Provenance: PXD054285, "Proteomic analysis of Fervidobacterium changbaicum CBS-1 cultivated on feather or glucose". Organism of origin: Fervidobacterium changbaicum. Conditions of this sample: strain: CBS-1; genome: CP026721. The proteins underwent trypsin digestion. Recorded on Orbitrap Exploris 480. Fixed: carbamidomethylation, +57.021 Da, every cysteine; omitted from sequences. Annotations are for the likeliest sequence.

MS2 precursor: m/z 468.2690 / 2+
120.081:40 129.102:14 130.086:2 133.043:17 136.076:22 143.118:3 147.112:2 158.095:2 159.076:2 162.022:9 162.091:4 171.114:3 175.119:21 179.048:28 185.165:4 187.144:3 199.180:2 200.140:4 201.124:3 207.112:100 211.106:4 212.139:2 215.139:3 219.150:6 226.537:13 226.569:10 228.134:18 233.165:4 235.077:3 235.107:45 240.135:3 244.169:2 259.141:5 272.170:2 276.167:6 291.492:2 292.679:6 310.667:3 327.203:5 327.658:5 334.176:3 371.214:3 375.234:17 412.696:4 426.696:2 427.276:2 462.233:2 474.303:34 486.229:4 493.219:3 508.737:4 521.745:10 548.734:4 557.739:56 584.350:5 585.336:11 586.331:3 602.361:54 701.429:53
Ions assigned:
  175.12 y1
  276.17 y2
  375.23 y3
  474.30 y4
  602.36 y5
  701.43 y6
  235.11 b2
  334.18 b3
  462.23 b4
  158.10 y1-17
  259.14 y2-17
  584.35 y5-18
  585.34 y5-17
  292.68 y5-18^2
  207.11 a2
  200.14 int(VQ-28)
  201.12 int(VT)
  228.13 int(VQ)
  327.20 int(VQV)
  120.08 imm. F
Sequences that fit:
1. SFVQVVTR: 99%
PTMs: none; Elemental formula: C42H70N12O12; Calculated mass: 934.5236 Da; Error: -0.2 ppm; Matched intensity: 62%; Bonds covered: 6 of 7; Organism: Fervidobacterium changbaicum; Specificity: one end was not made by the enzyme